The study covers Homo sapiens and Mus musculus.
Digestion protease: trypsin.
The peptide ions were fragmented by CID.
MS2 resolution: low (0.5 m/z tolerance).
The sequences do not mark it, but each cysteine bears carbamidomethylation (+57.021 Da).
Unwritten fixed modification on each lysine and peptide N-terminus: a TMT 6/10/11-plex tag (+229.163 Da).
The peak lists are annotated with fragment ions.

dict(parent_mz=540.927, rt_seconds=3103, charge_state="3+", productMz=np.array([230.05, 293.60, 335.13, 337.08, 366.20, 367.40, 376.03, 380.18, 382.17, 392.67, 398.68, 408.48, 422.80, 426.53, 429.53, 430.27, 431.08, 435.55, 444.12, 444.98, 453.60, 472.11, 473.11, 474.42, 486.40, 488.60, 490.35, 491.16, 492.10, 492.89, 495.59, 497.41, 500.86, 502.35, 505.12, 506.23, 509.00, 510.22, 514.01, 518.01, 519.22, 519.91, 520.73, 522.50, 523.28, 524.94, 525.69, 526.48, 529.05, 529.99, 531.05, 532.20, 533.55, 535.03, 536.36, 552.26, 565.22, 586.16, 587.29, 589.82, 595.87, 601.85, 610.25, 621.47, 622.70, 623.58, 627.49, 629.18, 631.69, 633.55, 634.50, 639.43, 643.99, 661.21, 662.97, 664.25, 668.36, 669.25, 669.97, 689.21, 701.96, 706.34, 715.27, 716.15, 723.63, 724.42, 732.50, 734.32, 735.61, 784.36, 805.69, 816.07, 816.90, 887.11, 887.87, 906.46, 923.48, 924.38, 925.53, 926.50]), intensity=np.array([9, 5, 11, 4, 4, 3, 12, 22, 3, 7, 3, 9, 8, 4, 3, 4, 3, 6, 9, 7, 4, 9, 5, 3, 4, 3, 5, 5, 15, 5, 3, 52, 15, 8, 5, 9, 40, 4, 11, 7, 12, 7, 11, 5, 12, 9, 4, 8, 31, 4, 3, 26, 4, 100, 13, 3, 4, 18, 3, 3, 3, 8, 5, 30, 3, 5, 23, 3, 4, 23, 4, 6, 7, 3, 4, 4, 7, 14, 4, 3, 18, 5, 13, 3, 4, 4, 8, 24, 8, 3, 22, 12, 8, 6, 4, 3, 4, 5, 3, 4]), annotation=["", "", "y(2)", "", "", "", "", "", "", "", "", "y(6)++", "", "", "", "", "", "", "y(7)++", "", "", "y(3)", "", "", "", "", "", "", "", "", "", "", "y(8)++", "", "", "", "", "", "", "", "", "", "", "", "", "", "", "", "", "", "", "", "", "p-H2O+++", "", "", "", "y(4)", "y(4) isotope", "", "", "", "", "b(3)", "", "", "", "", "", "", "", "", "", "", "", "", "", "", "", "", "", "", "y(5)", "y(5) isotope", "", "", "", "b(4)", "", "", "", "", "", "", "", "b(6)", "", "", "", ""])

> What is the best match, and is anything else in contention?
FDELATENHCR [confident, 99%]

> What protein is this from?
Adenylate cyclase type 1 (ADCY1, Q08828, Homo sapiens), residues 335 to 345 (other genes whose proteins hold it: 1).

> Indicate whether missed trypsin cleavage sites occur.
No missed cleavages.